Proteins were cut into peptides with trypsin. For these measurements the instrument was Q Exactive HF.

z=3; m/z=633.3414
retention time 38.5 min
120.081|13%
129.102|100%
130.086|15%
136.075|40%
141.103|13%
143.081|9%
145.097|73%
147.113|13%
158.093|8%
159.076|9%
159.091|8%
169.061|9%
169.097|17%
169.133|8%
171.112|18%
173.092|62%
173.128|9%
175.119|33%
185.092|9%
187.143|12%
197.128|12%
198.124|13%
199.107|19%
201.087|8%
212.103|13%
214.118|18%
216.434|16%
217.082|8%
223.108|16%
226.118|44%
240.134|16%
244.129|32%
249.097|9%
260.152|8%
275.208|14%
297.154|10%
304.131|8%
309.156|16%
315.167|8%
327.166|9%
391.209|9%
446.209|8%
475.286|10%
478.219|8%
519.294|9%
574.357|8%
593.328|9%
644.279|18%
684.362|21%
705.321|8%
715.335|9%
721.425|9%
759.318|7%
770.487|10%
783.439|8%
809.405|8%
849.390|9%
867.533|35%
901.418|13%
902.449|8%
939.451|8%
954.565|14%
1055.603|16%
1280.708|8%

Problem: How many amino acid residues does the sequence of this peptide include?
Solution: The peptide is 19 residues long.

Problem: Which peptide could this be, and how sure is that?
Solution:
- TAAAAMTPQTSPPVVAEKK [0.99]

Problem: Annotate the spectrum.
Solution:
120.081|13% [?]
129.102|100% [y1-H2O]
130.086|15% [y1-NH3]
136.075|40% [?]
141.103|13% [?]
143.081|9% [?]
145.097|73% [a2]
147.113|13% [y1]
158.093|8% [?]
159.076|9% [?]
159.091|8% [?]
169.061|9% [?]
169.097|17% [?]
169.133|8% [?]
171.112|18% [?]
173.092|62% [b2]
173.128|9% [?]
175.119|33% [?]
185.092|9% [?]
187.143|12% [?]
197.128|12% [?]
198.124|13% [?]
199.107|19% [?]
201.087|8% [?]
212.103|13% [?]
214.118|18% [int AAA]
216.434|16% [?]
217.082|8% [?]
223.108|16% [?]
226.118|44% [b3-H2O]
240.134|16% [?]
244.129|32% [b3]
249.097|9% [?]
260.152|8% [?]
275.208|14% [y2]
297.154|10% [b4-H2O]
304.131|8% [int AMT]
309.156|16% [int TPQ-H2O]
315.167|8% [b4]
327.166|9% [int TPQ]
391.209|9% [?]
446.209|8% [?]
475.286|10% [y4]
478.219|8% [?]
519.294|9% [y10-H2O++]
574.357|8% [y5]
593.328|9% [int PPVVAE]
644.279|18% [?]
684.362|21% [?]
705.321|8% [?]
715.335|9% [b8]
721.425|9% [?]
759.318|7% [?]
770.487|10% [y7]
783.439|8% [?]
809.405|8% [?]
849.390|9% [?]
867.533|35% [y8]
901.418|13% [?]
902.449|8% [?]
939.451|8% [?]
954.565|14% [y9]
1055.603|16% [y10]
1280.708|8% [y12]

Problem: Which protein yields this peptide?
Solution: non-specific serine/threonine protein kinase (CNMCM8927_000147, A0AAN5YKV4, Aspergillus lentulus), residues 173 to 191 (other genes whose proteins hold it: 1).